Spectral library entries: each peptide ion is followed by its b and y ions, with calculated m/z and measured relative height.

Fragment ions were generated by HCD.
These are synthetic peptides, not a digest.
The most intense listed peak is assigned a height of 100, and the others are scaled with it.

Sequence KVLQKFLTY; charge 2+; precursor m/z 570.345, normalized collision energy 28
1011.59   30 y8
958.61   12 b8
912.52   82 y7
857.56   53 b7
799.43   22 y6
744.48   15 b6
671.38   31 y5
597.41   20 b5
543.28   4 y4
479.81   45 b8++
469.31   17 b4
429.28   12 b7++
396.21   6 y3
372.74   2 b6++
341.25   17 b3
283.13   100 y2
228.17   26 b2
182.08   36 y1

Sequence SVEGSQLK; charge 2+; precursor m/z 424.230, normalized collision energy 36
760.42   2 y7
661.35   100 y6
532.31   52 y5
475.29   20 y4
388.26   7 y3
260.20   54 y2
187.11   55 b2
147.11   44 y1

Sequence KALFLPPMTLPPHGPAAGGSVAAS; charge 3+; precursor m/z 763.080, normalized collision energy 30
1175.58   9 y14
1112.65   22 b10
1056.08   23 b22++
1020.56   36 b21++
999.57   26 b9
971.02   100 b20++
927.51   29 b19++
573.38   85 b5
556.83   12 b10++
500.29   10 b9++
460.29   10 b4
313.22   8 b3
248.12   7 y3
177.09   24 y2
106.05   11 y1

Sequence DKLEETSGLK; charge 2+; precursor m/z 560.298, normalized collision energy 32
1004.56   1 y9
973.48   3 b9
876.47   100 y8
860.40   4 b8
803.38   1 b7
763.38   77 y7
716.35   1 b6
634.34   27 y6
615.30   2 b5
505.30   18 y5
502.78   32 y9++
486.26   5 b4
438.74   1 y8++
404.25   11 y4
357.21   24 b3
317.22   9 y3
260.20   6 y2
244.13   40 b2
147.11   18 y1

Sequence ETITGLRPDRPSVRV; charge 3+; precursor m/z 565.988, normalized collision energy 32
983.52   35 b9
783.96   4 y14++
771.44   6 b7
733.43   19 y13++
713.44   7 y6
676.89   39 y12++
626.37   21 y11++
618.84   34 b11++
597.86   7 y10++
570.31   66 b10++
557.34   61 y5
541.31   5 y9++
463.26   24 y8++
357.22   100 y6++
344.18   3 b3
279.17   3 y5++
231.10   28 b2
118.09   10 y1

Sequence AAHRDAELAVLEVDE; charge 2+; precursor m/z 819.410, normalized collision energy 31
1276.66   22 b12
1147.62   16 b11
1034.54   47 b10
935.47   41 b9
864.43   11 b8
751.35   15 b7
745.88   6 b14++
688.37   4 b13++
638.84   32 b12++
604.28   4 y5
574.31   27 b11++
517.77   92 b10++
491.20   4 y4
468.24   100 b9++
436.24   3 b4
432.72   20 b8++
362.16   9 y3
263.09   23 y2
148.06   12 y1

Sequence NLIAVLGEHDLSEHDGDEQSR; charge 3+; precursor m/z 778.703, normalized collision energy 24
1272.55   1 y11
1159.46   2 y10
1072.43   1 y9
1062.56   1 b10
1053.99   50 y19++
997.45   100 y18++
961.93   40 y17++
943.39   4 y8
912.39   55 y16++
908.43   3 b17++
855.85   61 y15++
827.34   7 y14++
822.40   3 b15++
806.33   5 y7
764.89   4 b14++
762.82   10 y13++
694.29   2 y12++
691.30   8 y6
636.78   5 y11++
624.41   6 b6
580.23   2 y10++
519.25   5 y4
511.32   13 b5
472.20   5 y8++
412.26   19 b4
390.21   2 y3
341.22   36 b3
228.13   41 b2
175.12   5 y1

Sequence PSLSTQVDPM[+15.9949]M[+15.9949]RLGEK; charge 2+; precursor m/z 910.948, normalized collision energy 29
1523.72   6 y13
1335.64   9 y11
1207.58   16 y10
1108.51   30 y9
993.49   100 y8
896.43   5 y7
862.42   10 y15++
837.89   11 b15++
828.41   85 b8
818.91   15 y14++
762.36   11 y13++
713.38   14 b7
614.31   19 b6
602.36   6 y5
486.26   5 b5
385.21   16 b4
333.18   5 y3
298.18   14 b3
185.09   14 b2